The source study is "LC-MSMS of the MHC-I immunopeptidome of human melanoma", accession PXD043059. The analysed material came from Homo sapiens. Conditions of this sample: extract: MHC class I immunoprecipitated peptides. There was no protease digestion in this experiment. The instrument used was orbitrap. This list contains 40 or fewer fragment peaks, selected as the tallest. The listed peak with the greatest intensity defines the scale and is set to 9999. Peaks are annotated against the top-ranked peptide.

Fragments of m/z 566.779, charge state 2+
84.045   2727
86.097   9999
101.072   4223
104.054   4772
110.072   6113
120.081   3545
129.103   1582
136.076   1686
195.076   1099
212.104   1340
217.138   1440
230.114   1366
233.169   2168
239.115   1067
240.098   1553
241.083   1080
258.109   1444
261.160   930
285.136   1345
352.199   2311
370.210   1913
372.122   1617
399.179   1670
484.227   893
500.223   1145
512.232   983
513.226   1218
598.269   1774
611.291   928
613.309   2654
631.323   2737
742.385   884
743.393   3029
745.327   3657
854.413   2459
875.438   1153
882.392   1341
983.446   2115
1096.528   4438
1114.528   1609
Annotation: y(3) +HTI = 370.21, y(5) +NF = 631.32, y(7) +MI = 875.44, b(2) +QE = 258.11, y(3)-18 = 352.20, y(5)-18 = 613.31, b(2)-18 = 240.10, b(2)-17 = 241.08, b(3)-17 = 372.12, b(4)-18 = 484.23, b(5)-18 = 598.27, b(6)-18 = 745.33, b(7)-18 = 882.39, b(8)-18 = 983.45, a(1) = 101.07, a(2) = 230.11, internal HT = 239.12, internal FH = 285.14, internal NFH = 399.18, internal NFHT = 500.22, immonium E-18 = 84.05, immonium L/I = 86.10, immonium M = 104.05, immonium H = 110.07, immonium F = 120.08
Top hit: QEMINFHTI (confidence 90%)
Calculated monoisotopic mass: 1131.5383 Da; Backbone bonds with an ion: 3 of 8; Protein's organism: Homo sapiens; Residues whose order the peaks leave open: Q1-E2, M3-I4, N5-F6, H7-I9